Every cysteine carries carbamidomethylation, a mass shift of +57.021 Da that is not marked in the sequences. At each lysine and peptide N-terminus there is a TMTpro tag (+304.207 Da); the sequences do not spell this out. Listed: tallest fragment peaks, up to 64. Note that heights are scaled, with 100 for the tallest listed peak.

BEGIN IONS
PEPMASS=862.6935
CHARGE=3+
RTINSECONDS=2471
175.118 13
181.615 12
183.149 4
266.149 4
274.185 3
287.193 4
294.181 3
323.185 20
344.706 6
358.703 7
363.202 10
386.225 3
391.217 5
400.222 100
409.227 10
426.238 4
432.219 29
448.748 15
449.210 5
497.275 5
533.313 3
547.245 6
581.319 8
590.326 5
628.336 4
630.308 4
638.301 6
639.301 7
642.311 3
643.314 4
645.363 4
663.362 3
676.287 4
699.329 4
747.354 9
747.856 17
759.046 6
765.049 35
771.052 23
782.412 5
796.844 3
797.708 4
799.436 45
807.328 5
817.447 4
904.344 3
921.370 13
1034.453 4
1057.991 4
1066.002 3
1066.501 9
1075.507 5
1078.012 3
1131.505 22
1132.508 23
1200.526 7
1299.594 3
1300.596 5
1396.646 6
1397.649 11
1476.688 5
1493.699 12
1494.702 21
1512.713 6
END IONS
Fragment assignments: 175.118 -> y1; 294.181 -> int PPV; 323.185 -> b3-H3PO4²⁺; 358.703 -> b4-H3PO4²⁺; 432.219 -> y3; 449.210 -> b5-H3PO4²⁺; 547.245 -> y4; 645.363 -> b3-H3PO4; 676.287 -> y5; 747.354 -> y13-H3PO4²⁺; 807.328 -> y6; 904.344 -> y7-NH3; 921.370 -> y7; 1034.453 -> y8; 1131.505 -> y9; 1132.508 -> y9 13C; 1200.526 -> y10-H3PO4; 1299.594 -> y11-H3PO4; 1300.596 -> y11-H3PO4 13C; 1396.646 -> y12-H3PO4; 1493.699 -> y13-H3PO4; 1494.702 -> y13-H3PO4 13C
Candidates:
#1 S(ph)RDAT(ph)PPVS(ph)PINMEDQER - 0.98
Theoretical neutral mass: 2585.0596 Da; Share of listed intensity explained: 35%; Cleavages seen: 8 of 17; Observed mass: 2585.059 Da

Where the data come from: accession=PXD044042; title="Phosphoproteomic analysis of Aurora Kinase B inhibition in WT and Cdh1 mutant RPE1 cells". Origin (species): Homo sapiens. Conditions of this sample: strain: RPE1; material: cells; tmt mix: wild type and Cdh1 mutant, barasertib and untreated. Protease used: trypsin. Note that the data were acquired on Orbitrap Eclipse with HCD fragmentation.